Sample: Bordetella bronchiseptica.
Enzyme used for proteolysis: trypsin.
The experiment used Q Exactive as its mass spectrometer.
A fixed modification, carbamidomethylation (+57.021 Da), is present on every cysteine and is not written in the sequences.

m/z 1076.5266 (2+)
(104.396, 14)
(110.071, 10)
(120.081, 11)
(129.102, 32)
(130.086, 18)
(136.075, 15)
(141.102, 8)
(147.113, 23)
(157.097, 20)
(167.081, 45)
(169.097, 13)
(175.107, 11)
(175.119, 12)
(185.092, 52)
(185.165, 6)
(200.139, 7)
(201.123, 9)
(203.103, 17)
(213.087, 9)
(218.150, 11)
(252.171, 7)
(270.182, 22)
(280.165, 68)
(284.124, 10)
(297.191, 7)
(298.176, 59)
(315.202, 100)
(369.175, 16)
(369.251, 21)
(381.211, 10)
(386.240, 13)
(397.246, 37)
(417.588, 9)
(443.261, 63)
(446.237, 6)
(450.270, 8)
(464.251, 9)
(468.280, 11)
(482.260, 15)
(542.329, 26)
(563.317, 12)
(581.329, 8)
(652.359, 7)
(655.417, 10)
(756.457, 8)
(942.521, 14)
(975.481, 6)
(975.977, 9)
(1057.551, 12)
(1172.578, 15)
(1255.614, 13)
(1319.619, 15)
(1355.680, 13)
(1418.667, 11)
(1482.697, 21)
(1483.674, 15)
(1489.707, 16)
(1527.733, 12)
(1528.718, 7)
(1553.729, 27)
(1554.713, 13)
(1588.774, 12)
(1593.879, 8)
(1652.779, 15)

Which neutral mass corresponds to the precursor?
M = (m/z − 1.00728) × 2 = 2151.039 Da.

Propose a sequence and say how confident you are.
TTPSIVAYM(+15.99)DDGETLVGAPAK
Match confidence: almost certain, 99%
Other candidates: none

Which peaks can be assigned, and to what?
- y1, 147.11
- y2, 218.15
- y3, 315.20
- y4, 386.24
- y5, 443.26
- y6, 542.33
- y7, 655.42
- y8, 756.46
- y10, 942.52
- y11, 1057.55
- y12, 1172.58
- y13, 1319.62
- y15, 1553.73
- y16, 1652.78
- y19(2+), 975.48
- b2, 203.10
- y1-H2O, 129.10
- y1-NH3, 130.09
- y2-H2O, 200.14
- y2-NH3, 201.12
- y3-H2O, 297.19
- y3-NH3, 298.18
- y13-CH4SO, 1255.61
- y15-CH4SO, 1489.71
- b2-H2O, 185.09
- b4-H2O, 369.18
- b5-H2O, 482.26
- b6-H2O, 581.33
- a2, 175.11
- internal AP-CO, 141.10
- internal VG, 157.10
- internal AP, 169.10
- internal LVG, 270.18
- internal PSIV, 397.25
- internal PSIVA, 468.28
- imm Y, 136.08
- y19(2+) iso1, 975.98

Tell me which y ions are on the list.
y1, y2, y3, y4, y5, y6, y7, y8, y10, y11, y12, y13, y15, y16 and y19.

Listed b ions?
b2.

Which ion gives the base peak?
Ion: y3. m/z: 315.202. Corresponds to the last 3 residues (PAK), charge 1+.

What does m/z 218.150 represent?
mz=218.150; ion=y2; description=the last 2 residues (AK), charge 1+